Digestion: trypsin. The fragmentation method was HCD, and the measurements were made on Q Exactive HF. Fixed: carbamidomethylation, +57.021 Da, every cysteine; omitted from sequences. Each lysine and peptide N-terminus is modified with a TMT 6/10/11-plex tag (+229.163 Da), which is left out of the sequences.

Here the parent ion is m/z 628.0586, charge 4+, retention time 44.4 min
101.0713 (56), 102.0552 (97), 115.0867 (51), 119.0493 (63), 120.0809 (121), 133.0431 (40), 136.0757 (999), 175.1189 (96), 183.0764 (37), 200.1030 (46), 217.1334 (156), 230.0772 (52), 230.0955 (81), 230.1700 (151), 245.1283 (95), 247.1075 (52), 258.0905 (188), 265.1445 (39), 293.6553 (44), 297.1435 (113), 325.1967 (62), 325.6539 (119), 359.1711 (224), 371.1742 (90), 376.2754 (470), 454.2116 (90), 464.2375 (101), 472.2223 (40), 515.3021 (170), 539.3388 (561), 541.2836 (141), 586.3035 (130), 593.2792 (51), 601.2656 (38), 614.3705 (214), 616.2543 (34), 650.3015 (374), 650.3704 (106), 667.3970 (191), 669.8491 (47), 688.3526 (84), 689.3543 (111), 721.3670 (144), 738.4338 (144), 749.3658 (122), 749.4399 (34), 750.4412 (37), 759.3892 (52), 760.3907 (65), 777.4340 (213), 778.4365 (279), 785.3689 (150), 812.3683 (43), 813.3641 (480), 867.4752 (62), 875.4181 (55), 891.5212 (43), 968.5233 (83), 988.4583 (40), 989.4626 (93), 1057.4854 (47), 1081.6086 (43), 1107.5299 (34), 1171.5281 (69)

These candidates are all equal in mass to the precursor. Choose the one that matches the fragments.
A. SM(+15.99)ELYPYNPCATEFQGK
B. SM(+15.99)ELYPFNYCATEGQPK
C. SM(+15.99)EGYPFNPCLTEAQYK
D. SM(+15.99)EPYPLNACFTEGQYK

C

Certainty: 0.99
What each peak is: 101.0713 [Q immonium], 102.0552 [E immonium], 120.0809 [F immonium], 133.0431 [C(cam) immonium], 136.0757 [Y immonium], 200.1030 [int AQ], 217.1334 [int PF-CO], 230.0955 [int PC-CO], 230.1700 [tag ion], 245.1283 [int PF], 258.0905 [int PC], 359.1711 [int PFN], 371.1742 [int PCL], 376.2754 [y1], 464.2375 [b2], 472.2223 [int PCLT], 539.3388 [y2], 586.3035 [b4-CH4SO], 593.2792 [b3], 601.2656 [int PCLTE], 616.2543 [int PFNPC], 650.3015 [b4], 650.3704 [y3-NH3], 667.3970 [y3], 669.8491 [y9^2], 738.4338 [y4], 749.3658 [b5-CH4SO], 785.3689 [a5], 813.3641 [b5], 867.4752 [y5], 968.5233 [y6], 1057.4854 [b7], 1081.6086 [y7], 1107.5299 [b8-CH4SO], 1171.5281 [b8]